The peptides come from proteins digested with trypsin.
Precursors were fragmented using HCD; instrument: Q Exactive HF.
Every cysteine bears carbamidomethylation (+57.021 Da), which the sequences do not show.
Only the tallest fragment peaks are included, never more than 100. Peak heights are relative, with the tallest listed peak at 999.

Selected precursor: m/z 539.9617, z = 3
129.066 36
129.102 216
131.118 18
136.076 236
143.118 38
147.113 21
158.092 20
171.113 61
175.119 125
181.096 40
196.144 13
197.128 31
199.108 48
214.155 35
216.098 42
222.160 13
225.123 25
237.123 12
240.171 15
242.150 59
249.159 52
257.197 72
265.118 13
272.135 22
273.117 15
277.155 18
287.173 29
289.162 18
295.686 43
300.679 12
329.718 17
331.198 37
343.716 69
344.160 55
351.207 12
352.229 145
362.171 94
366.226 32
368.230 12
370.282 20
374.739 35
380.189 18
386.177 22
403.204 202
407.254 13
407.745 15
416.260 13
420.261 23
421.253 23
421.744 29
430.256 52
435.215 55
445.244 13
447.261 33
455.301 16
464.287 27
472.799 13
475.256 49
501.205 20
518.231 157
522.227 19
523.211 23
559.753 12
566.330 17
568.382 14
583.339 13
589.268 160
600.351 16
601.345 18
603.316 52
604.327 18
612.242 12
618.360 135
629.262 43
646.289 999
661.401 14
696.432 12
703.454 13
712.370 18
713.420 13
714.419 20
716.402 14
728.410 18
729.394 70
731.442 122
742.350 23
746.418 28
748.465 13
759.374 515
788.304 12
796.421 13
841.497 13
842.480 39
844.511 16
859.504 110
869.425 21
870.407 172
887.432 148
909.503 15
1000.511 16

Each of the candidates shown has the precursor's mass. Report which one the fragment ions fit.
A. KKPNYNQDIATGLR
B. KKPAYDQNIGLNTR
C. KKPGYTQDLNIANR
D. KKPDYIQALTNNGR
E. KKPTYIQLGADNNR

E

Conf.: 0.99
Annotation:
int GA	129.066
b2^2+	129.102
Y immonium	136.076
int LG-28	143.118
y1-17	158.092
int LG	171.113
y1	175.119
int PT-18	181.096
int PT	199.108
int IQ-28	214.155
int TY-28	237.123
b2-17	240.171
int IQ	242.150
int YI-28	249.159
b2	257.197
int TY	265.118
y2-17	272.135
int YI	277.155
y2	289.162
b5-18^2+	300.679
int PTY-18	344.160
int PTY	362.171
b6^2+	366.226
y7^2+	380.189
y3-17	386.177
y3	403.204
b7-18^2+	421.253
b7-17^2+	421.744
b7^2+	430.256
y8-18^2+	435.215
b4	455.301
int PTYI	475.256
y4-17	501.205
y4	518.231
y5	589.268
b5-18	600.351
int PTYIQ	603.316
b5	618.360
y6-17	629.262
y6	646.289
a6	703.454
b6-17	714.419
int PTYIQL	716.402
b6	731.442
y7-17	742.350
y7	759.374
b7-18	841.497
b7-17	842.480
b7	859.504
y8-18	869.425
y8-17	870.407
y8	887.432
y9	1000.511